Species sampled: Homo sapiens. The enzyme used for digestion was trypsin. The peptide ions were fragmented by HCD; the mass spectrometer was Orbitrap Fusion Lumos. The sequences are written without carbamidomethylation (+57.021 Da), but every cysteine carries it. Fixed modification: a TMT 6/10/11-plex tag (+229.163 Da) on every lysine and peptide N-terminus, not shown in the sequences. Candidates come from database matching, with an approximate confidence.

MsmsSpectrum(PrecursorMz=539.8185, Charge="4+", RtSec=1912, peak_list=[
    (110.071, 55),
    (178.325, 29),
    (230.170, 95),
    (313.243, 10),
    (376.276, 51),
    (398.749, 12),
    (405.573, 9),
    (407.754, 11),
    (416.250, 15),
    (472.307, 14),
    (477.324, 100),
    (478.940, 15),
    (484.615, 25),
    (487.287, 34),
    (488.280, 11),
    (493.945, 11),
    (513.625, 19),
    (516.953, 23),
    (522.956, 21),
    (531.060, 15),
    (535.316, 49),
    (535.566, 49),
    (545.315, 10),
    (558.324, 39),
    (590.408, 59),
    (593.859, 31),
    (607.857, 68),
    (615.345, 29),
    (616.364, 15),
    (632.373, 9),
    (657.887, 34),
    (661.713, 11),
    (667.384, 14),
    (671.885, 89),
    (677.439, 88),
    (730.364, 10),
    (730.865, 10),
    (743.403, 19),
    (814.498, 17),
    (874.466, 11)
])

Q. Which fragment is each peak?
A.
- 376.276: y1+ +K
- 477.324: y2+ +T
- 590.408: y3+ +I
- 677.439: y4+ +S
- 814.498: y5+ +H
- 407.754: y5++
- 416.250: b1+ +W
- 487.287: b2+ +A
- 558.324: b3+ +A
- 615.345: b4+ +G
- 743.403: b5+ +Q
- 607.857: b7++ +NK
- 671.885: b8++ +Q
- 493.945: b9+++ +H
- 522.956: b10+++ +S
- 398.749: y5-H2O++
- 535.316: prec-H2O++++
- 535.566: prec-NH3++++
- 472.307: int NK
- 110.071: imm H
- 230.170: tag ion

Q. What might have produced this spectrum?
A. WAAGQNKQHSITK, probability 99%

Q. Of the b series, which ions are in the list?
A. b1, b2, b3, b4, b5, b7, b8, b9 and b10.

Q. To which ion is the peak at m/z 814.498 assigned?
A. The peak at m/z 814.498 is the ion y5+, which here means the last 5 residues (HSITK), charge 1+.

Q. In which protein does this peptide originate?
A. Endothelial differentiation-related factor 1 (EDF1, O60869), residues 44 to 56.

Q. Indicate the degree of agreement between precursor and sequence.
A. Expected m/z 539.8190; deviation -1.0 ppm.